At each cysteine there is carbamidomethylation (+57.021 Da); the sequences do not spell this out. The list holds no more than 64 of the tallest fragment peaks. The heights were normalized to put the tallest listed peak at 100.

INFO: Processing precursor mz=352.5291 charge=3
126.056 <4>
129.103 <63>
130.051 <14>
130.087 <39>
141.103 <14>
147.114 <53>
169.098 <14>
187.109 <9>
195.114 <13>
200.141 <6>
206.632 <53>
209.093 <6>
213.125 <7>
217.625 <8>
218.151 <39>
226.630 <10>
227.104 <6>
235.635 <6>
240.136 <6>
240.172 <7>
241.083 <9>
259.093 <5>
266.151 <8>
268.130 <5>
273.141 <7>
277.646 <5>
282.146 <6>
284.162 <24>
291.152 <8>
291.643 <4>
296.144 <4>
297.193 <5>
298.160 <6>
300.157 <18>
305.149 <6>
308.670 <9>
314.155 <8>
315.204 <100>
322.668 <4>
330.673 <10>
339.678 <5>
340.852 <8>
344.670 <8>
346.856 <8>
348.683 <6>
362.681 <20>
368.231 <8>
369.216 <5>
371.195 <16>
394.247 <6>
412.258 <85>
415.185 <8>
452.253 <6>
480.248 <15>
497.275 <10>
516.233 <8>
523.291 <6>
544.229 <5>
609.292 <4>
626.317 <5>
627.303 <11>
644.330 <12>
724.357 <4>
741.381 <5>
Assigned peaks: 147.114 (y1); 218.151 (y2); 315.204 (y3); 412.258 (y4); 206.632 (y4^2); 129.103 (b2^2); 644.330 (b5); 322.668 (b5^2); 741.381 (b6); 371.195 (b6^2); 130.087 (y1-NH3); 200.141 (y2-H2O); 297.193 (y3-H2O); 394.247 (y4-H2O); 523.291 (y5-H2O); 240.172 (b2-NH3); 368.231 (b3-H2O); 369.216 (b3-NH3); 497.275 (b4-H2O); 626.317 (b5-H2O); 627.303 (b5-NH3); 314.155 (b5-NH3^2); 724.357 (b6-NH3); 362.681 (b6-NH3^2); 346.856 (precursor-NH3^3); 141.103 (PA-CO internal); 169.098 (PA internal); 195.114 (PP internal); 209.093 (EP-H2O internal); 227.104 (EP internal); 241.083 (EE-H2O internal); 259.093 (EE internal); 266.151 (PPA internal); 516.233 (KEEE internal)
Possible sequences:
1) KKEEEPPAK (0.99)
Mods: none | Matched intensity: 73% | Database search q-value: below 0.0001 | Precursor neutral mass: 1054.565 Da | Stretches of unproven order: none

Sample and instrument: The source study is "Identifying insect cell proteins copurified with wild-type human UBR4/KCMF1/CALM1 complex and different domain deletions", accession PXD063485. In terms of species, the sample is from Trichoplusia ni. The sample: strain: High Five cells; material: purified recombinant human UBR4/KCMF1/CALM1 complex with copurified insect proteins; extract: HisTrap affinity and size-exclusion purification. Protease: trypsin. Acquisition: HCD on Orbitrap Exploris 480.